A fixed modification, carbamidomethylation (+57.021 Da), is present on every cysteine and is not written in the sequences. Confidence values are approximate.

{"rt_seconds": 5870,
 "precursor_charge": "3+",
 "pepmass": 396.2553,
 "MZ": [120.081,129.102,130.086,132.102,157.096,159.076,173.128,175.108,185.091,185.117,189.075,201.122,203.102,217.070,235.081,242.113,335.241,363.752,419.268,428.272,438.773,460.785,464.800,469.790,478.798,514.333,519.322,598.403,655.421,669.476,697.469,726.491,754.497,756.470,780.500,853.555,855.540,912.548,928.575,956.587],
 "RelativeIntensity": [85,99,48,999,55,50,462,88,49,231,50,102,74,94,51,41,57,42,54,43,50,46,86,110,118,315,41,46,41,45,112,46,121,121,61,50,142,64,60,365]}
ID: SIKRLVTTGVL
Conf.: good, 90%
Mods: none; Monoisotopic mass: 1185.7445 Da; Precursor mass error: -0.4 ppm; Cleavages seen: 5 of 10; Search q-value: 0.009; Source protein: Histone H1.0 (H1-0, P07305); Location: 71-81; Precursor neutral mass: 1185.744 Da
Peak annotations: 132.102 [y1]; 201.122 [b2]; 598.403 [b5]; 697.469 [b6]; 956.587 [b9]; 478.798 [b9++]; 780.500 [b7-H2O]; 469.790 [b9-H2O++]; 519.322 [b10-H2O++]; 173.128 [a2]; 669.476 [a6]; 129.102 [int GV-CO]; 157.096 [int GV]; 159.076 [int TG]; 175.108 [int TT-CO]; 185.091 [int TT-H2O]; 203.102 [int TT]

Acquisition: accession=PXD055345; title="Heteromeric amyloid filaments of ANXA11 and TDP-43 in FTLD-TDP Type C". Organism of origin: Homo sapiens. Conditions of this sample: material: prefrontal cortex, sarkosyl-insoluble filament extract; clinical group: FTLD-TDP type C; extract: sarkosyl-insoluble, chymotrypsin digest; fraction: 5. Proteins were subjected to digestion with chymotrypsin. Spectra were acquired by HCD fragmentation; the instrument was Q Exactive Plus.